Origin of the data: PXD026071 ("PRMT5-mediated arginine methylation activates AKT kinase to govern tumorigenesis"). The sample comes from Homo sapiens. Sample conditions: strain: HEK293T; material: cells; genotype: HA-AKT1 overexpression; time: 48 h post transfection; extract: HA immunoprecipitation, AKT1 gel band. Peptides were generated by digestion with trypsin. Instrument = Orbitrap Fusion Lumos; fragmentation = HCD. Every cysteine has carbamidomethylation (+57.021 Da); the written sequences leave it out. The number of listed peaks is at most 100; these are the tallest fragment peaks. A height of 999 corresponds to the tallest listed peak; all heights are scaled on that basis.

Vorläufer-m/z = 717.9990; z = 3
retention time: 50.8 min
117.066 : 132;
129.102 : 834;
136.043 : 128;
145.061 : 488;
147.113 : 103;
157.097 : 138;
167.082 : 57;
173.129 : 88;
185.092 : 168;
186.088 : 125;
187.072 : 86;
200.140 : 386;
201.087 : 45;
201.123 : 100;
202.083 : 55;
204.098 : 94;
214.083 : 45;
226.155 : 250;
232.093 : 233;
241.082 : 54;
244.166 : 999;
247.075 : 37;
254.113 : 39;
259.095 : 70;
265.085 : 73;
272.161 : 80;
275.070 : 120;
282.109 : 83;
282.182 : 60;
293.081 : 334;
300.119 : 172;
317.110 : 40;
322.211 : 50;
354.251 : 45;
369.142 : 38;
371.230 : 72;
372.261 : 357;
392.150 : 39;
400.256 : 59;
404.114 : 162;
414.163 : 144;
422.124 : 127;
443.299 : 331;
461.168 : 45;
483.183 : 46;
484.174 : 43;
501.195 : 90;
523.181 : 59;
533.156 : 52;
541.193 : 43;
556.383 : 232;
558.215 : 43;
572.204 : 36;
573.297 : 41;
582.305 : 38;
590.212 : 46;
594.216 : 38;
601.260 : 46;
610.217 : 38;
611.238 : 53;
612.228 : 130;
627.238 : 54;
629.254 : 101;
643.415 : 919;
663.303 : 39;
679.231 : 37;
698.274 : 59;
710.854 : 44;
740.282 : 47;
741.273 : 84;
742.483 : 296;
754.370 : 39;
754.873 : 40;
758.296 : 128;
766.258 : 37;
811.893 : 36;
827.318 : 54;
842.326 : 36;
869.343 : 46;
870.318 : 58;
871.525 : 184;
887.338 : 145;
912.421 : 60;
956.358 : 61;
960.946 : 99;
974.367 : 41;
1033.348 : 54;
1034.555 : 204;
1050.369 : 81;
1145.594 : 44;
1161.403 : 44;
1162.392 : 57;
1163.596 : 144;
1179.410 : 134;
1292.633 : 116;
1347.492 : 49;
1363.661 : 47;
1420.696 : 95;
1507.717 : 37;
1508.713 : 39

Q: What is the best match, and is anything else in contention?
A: SGSPSDNSGAEEM[+31.9898]EVSLAKPK
Confidence: 90%

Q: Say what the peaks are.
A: 244.166 -> y2; 643.415 -> y6; 129.102 -> y1-H2O; 145.061 -> b2; 200.140 -> internal-AK; 372.261 -> y3; 293.081 -> internal-EM[+31.9898]; 443.299 -> y4; 742.483 -> y7; 226.155 -> y2-H2O; 232.093 -> b3; 556.383 -> y5; 1034.555 -> y9; 871.525 -> y8; 300.119 -> internal-PSD; 185.092 -> internal-SP; 404.114 -> internal-EEM[+31.9898]-H2O; 414.163 -> internal-PSDN; 1163.596 -> y10; 157.097 -> internal-SP-CO; 117.066 -> a2; 422.124 -> internal-EEM[+31.9898]; 275.070 -> internal-EM[+31.9898]-H2O; 1292.633 -> y11; 147.113 -> y1; 201.123 -> internal-SL; 960.946 -> y18++; 1420.696 -> y13; 204.098 -> a3; 501.195 -> internal-PSDNS; 173.129 -> internal-SL-CO; 282.109 -> internal-PSD-H2O; 272.161 -> internal-SLA; 265.085 -> internal-EM[+31.9898]-CO; 371.230 -> internal-VSLA; 259.095 -> internal-EE; 912.421 -> y17++; 400.256 -> internal-SLAK; 167.082 -> internal-SP-H2O; 202.083 -> internal-NS; 241.082 -> internal-EE-H2O; 627.238 -> b7-H2O; 322.211 -> y6++; 354.251 -> y3-H2O; 201.087 -> internal-AE; 214.083 -> b3-H2O; 710.854 -> y13++; 1145.594 -> y10-H2O; 558.215 -> internal-PSDNSG; 573.297 -> y10-H2O++; 754.873 -> y14++ 13C; 317.110 -> internal-SDN; 392.150 -> internal-M[+31.9898]EV; 754.370 -> y14++; 582.305 -> y10++; 842.326 -> b10-H2O

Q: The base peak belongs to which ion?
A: Ion y2 is the peak at m/z 244.166: the last 2 residues (PK), charge 1+.